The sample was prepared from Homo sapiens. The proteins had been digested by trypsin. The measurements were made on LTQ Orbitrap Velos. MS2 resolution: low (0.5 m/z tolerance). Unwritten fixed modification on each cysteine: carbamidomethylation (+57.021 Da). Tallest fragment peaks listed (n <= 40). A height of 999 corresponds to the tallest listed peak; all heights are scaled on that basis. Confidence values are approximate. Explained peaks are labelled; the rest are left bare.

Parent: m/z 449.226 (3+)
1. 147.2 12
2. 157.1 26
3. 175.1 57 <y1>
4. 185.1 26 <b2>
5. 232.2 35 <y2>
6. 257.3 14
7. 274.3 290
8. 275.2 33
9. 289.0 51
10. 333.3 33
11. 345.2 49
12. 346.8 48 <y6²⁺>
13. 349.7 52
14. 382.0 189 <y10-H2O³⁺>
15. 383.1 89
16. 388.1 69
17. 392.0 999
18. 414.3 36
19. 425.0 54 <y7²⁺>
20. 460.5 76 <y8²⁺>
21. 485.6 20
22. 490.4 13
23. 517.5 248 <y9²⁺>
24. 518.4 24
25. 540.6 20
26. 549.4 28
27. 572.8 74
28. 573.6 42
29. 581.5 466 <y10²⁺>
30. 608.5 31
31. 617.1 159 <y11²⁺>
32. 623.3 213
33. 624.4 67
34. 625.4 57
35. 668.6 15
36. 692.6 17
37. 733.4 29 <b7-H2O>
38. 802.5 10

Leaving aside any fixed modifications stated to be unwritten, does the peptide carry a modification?
Yes, this peptide carries oxidation on M8.

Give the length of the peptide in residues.
It has 12 residues.

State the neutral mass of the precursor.
Multiplying (m/z − 1.00728) by 3 gives a neutral mass of 1344.656 Da.

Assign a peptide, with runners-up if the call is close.
LAQNARPM(+15.99)TDGR
Match confidence: 98%

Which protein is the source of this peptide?
Protein FAM83G (FAM83G, A6ND36), residues 763 to 774.